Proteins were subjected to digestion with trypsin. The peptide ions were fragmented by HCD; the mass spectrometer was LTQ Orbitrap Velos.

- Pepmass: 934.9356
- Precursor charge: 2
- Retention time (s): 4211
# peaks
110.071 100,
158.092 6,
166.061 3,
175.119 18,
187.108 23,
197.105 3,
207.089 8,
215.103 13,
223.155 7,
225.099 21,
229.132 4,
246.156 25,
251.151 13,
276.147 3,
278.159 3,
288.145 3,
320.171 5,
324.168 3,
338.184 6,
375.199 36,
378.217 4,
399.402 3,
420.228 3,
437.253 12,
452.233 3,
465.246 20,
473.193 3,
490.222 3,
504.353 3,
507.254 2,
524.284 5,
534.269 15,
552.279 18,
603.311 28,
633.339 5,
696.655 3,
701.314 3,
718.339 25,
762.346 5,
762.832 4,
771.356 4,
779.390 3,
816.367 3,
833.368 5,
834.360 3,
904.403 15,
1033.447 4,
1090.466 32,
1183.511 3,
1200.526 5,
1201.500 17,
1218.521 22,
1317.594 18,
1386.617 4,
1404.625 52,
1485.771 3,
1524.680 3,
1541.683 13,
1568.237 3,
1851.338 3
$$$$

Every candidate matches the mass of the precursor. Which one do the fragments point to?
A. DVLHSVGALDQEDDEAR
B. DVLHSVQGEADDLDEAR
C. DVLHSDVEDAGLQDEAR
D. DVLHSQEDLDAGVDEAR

DVLHSVQGEADDLDEAR, listed as B. The b and y ion matches total 14 for A, 17 for B, 11 for C and 11 for D.

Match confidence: 99%
Explained peaks:
175.119,y1 +R
246.156,y2 +A
375.199,y3 +E
490.222,y4 +D
603.311,y5 +L
718.339,y6 +D
833.368,y7 +D
904.403,y8 +A
1033.447,y9 +E
1090.466,y10 +G
1218.521,y11 +Q
1317.594,y12 +V
1404.625,y13 +S
1541.683,y14 +H
215.103,b2 +DV
465.246,b4 +LH
552.279,b5 +S
158.092,y1-NH3
229.132,y2-NH3
701.314,y6-NH3
1201.500,y11-NH3
1386.617,y13-H2O
762.346,y14-H2O++
762.832,y14-NH3++
534.269,b5-H2O
633.339,b6-H2O
187.108,a2
437.253,a4
524.284,a5
197.105,internal-HS-CO
207.089,internal-HS-H2O
223.155,internal-LH-CO
225.099,internal-HS
251.151,internal-LH
320.171,internal-LHS-H2O
324.168,internal-HSV
338.184,internal-LHS
110.071,H immonium